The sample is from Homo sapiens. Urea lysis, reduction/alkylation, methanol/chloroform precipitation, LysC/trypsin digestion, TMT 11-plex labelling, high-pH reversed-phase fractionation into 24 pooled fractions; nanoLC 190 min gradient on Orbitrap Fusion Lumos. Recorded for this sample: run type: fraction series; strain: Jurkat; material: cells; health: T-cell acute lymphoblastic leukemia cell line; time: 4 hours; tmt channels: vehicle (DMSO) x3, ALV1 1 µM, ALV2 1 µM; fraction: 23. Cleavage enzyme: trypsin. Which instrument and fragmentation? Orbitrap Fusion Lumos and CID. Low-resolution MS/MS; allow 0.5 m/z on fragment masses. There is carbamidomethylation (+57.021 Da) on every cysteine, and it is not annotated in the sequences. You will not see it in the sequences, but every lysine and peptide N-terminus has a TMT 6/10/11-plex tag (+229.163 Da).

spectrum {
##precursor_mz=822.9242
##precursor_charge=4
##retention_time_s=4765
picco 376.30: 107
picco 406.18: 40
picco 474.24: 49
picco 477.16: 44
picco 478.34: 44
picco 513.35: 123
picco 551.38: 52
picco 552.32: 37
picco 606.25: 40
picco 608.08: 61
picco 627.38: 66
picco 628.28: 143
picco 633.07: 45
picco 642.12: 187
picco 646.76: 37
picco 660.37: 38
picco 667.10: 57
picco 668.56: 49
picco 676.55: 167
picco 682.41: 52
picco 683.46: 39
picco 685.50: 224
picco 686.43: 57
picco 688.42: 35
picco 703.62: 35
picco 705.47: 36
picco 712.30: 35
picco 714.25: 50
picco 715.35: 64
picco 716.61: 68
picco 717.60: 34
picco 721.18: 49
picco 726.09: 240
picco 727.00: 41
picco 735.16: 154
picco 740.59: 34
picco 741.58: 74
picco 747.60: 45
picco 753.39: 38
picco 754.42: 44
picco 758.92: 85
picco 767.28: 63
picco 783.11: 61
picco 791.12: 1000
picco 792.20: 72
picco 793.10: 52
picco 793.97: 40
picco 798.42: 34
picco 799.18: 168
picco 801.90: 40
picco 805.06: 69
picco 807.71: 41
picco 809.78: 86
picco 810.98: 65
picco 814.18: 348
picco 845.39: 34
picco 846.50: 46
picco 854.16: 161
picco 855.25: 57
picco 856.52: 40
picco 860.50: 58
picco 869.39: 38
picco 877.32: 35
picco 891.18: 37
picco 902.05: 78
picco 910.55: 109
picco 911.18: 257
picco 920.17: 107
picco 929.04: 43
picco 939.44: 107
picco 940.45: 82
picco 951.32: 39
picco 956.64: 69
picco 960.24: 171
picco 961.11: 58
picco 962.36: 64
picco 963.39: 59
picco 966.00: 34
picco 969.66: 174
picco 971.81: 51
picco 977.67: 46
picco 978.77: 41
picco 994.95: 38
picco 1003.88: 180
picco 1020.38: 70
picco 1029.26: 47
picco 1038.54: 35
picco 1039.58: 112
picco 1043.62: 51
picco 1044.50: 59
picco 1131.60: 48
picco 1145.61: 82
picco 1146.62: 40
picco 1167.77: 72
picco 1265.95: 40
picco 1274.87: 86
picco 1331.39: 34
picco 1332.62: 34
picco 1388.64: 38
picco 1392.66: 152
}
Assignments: 376.30 [y(1)] | 513.35 [y(2)] | 628.28 [y(3)] | 741.58 [y(4)] | 856.52 [y(5)] | 1044.50 [y(7)] | 1131.60 [y(8)] | 911.18 [y(15) 2+] | 1003.88 [y(17) 2+] | 474.24 [b(2)] | 660.37 [b(4)] | 860.50 [b(6)] | 1145.61 [b(9)] | 642.12 [b(10) 2+] | 685.50 [b(11) 2+] | 735.16 [b(12) 2+] | 791.12 [b(13) 2+] | 1274.87 [b(23) 2+] | 920.17 [b(16)-H2O 2+] | 969.66 [b(17)-H2O 2+] | 939.44 [y(25) 3+ or y(6)-H2O] | 1146.62 [b(9) isotope]
First choice: EDSVSLNGNHSVLSSTVTTSSTDLN[+0.9840]HK
P(correct): 45%
Runners-up: EDSVSLNGNHSVLSSTVTTSSTDLNHK via the M+1 peak (45%)
Source protein: Transcription factor 12 (TCF12, Q99081); Location: 471-497; Taxon: Homo sapiens; Precursor neutral mass: 3287.668 Da